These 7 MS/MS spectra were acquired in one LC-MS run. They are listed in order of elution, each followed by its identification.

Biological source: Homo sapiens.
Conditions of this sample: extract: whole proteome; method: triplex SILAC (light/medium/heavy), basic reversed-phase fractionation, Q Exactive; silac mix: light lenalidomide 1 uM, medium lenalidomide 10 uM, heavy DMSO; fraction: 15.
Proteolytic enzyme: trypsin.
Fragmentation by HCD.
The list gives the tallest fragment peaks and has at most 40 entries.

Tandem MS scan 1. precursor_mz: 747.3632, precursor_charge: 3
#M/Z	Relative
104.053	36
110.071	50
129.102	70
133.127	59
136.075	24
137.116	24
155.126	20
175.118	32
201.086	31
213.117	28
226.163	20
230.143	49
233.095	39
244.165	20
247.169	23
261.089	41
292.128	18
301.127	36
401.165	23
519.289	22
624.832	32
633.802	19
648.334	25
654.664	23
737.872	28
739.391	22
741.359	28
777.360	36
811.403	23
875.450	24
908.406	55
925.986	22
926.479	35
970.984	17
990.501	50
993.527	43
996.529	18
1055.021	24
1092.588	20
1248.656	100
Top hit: MEETKELITEKMEETKDR
Probability correct: 99%
Runners-up: nothing close
Marked peaks:
104.053: imm(M)
175.118: y1
233.095: a2
261.089: b2
519.289: y4
633.802: y10^2
648.334: y5
737.872: y12-H2O^2
741.359: p-H2O^3
777.360: y6
811.403: y13^2
875.450: y14^2
908.406: y7
925.986: y15^2
990.501: y16^2
1055.021: y17^2

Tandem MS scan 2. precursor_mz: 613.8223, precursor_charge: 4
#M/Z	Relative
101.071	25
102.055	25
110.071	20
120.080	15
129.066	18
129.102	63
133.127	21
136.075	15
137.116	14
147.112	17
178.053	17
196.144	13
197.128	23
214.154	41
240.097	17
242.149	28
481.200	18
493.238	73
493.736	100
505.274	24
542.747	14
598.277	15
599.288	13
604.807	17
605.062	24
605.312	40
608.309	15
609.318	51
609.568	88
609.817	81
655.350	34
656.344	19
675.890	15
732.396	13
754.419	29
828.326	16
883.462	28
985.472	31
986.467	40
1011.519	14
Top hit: EQDKESEKQLLLQEVENHKK
Probability correct: 90%
Runners-up: nothing close
Marked peaks:
101.071: imm(Q)
102.055: a1
110.071: imm(H)
129.102: y1-H2O
147.112: y1
240.097: b2-H2O
542.747: b9-H2O^2
599.288: b10-H2O^2
609.318: p-H2O^4
609.568: p-NH3^4
609.817: p-NH3^4 iso1
655.350: y5
675.890: y11^2
732.396: y18^3
754.419: y6
883.462: y7
1011.519: y8

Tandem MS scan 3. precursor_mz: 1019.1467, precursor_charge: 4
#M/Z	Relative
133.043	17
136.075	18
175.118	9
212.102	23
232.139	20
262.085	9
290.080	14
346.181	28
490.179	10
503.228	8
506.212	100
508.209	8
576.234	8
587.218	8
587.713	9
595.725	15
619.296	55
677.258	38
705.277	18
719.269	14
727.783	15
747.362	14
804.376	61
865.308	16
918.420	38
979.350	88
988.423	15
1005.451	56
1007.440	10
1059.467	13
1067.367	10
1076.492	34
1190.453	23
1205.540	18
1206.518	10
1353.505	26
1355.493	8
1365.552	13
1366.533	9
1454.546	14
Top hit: C(cam)RVC(cam)EC(cam)NPNYTGSAC(cam)DC(cam)SLDTSTC(cam)EASNGQIC(cam)NGR
Probability correct: 99%
Runners-up: nothing close
Marked peaks:
133.043: a1
136.075: imm(Y)
175.118: y1
212.102: int(NP)
232.139: y2
262.085: int(TC(cam))
290.080: int(C(cam)E)
346.181: y3
490.179: b7^2
503.228: y9^2
506.212: y4
576.234: b4
587.218: b9-NH3^2
595.725: b9^2
619.296: y5
677.258: b10^2
705.277: b5
719.269: b11-NH3^2
727.783: b11^2
747.362: y6
804.376: y7
865.308: b6
918.420: y8
979.350: b7
988.423: y9-NH3
1005.451: y9
1059.467: y10-NH3
1076.492: y10
1190.453: b9
1205.540: y11
1353.505: b10
1365.552: y12
1454.546: b11

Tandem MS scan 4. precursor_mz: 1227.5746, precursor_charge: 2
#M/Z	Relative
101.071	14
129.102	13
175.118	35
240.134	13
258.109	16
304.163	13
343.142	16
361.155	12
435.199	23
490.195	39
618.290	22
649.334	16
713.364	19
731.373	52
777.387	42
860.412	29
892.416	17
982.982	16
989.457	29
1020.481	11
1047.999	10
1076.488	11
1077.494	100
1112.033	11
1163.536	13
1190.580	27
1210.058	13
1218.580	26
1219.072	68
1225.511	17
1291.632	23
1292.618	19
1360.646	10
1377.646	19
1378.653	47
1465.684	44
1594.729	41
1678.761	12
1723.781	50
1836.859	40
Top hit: MTQEKLEESSTIGQDQTLMER
Probability correct: 99%
Runners-up: nothing close
Marked peaks:
101.071: imm(Q)
175.118: y1
258.109: int(QE)
304.163: y2
343.142: b3-H2O
361.155: b3
435.199: y3
490.195: b4
618.290: b5
649.334: y5
713.364: b6-H2O
731.373: b6
777.387: y6
860.412: b7
892.416: y7
982.982: y17^2
989.457: b8
1020.481: y8
1076.488: b9
1077.494: y9
1163.536: b10
1190.580: y10
1218.580: p-H2O^2
1219.072: p-NH3^2
1291.632: y11
1360.646: b12-NH3
1377.646: b12
1378.653: y12
1465.684: y13
1594.729: y14
1723.781: y15
1836.859: y16

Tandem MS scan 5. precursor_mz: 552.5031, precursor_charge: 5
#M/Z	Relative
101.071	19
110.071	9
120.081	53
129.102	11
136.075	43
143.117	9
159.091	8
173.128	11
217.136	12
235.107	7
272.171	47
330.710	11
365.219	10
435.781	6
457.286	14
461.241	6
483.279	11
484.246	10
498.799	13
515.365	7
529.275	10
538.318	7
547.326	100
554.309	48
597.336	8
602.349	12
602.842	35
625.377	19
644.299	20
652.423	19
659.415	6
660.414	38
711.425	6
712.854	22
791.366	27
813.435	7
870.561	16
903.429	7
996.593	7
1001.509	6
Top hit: KLKDDQTLDFYGIQPGSTVHVLRK
Probability correct: 90%
Runners-up: nothing close
Marked peaks:
101.071: imm(Q)
110.071: imm(H)
120.081: imm(F)
129.102: y1-H2O
136.075: imm(Y)
365.219: y10^3
498.799: y9^2
515.365: y4
529.275: b9^2
538.318: y10-H2O^2
547.326: y10^2
602.349: y11-H2O^2
602.842: y11-NH3^2
652.423: y5
712.854: b12^2
996.593: y9

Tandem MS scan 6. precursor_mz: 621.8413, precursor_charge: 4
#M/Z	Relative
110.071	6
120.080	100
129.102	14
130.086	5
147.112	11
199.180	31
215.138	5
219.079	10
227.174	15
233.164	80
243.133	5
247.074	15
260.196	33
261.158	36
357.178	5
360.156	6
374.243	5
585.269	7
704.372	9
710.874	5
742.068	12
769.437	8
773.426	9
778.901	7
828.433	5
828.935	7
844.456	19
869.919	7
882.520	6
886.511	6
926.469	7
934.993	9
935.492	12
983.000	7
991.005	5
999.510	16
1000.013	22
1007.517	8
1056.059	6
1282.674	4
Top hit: FLLLENVVHHFKYPC(cam)VLDLK
Probability correct: 99%
Runners-up: nothing close
Marked peaks:
110.071: imm(H)
120.080: imm(F)
129.102: y1-H2O
130.086: y1-NH3
147.112: y1
199.180: int(LL-CO)
215.138: int(LE-CO)
227.174: int(LL)
233.164: a2
243.133: int(LE)
260.196: y2
261.158: b2
357.178: int(LEN)
374.243: b3
585.269: int(PC(cam)VLD)
704.372: y17^3
742.068: y18^3
778.901: y12^2
828.433: y13^2
828.935: y13^2 iso1
844.456: y7
926.469: y15-NH3^2
934.993: y15^2
935.492: y15^2 iso1
991.005: y16-NH3^2
999.510: y16^2
1000.013: y16^2 iso1
1007.517: y8
1056.059: y17^2
1282.674: y10

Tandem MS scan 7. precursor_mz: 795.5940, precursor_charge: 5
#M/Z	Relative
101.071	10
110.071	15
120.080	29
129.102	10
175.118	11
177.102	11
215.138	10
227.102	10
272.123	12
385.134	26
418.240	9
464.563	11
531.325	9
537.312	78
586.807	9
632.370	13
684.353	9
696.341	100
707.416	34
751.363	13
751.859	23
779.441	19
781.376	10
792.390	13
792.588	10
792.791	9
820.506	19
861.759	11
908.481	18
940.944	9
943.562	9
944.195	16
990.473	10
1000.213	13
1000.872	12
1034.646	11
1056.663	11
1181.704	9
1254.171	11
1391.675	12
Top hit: GDVVKEIFFHYSEFKGDLETLQPGDDVEFTIKDR
Probability correct: 90%
Runners-up: nothing close
Marked peaks:
101.071: imm(Q)
110.071: imm(H)
120.080: imm(F)
175.118: y1
215.138: int(TL)
272.123: b3
385.134: int(PGDD)
418.240: y3
464.563: y12^3
531.325: y4
586.807: b10^2
632.370: y5
696.341: y12^2
751.363: y13-H2O^2
751.859: y13-NH3^2
779.441: y6
781.376: b20^3
861.759: b22^3
908.481: y7
1391.675: y12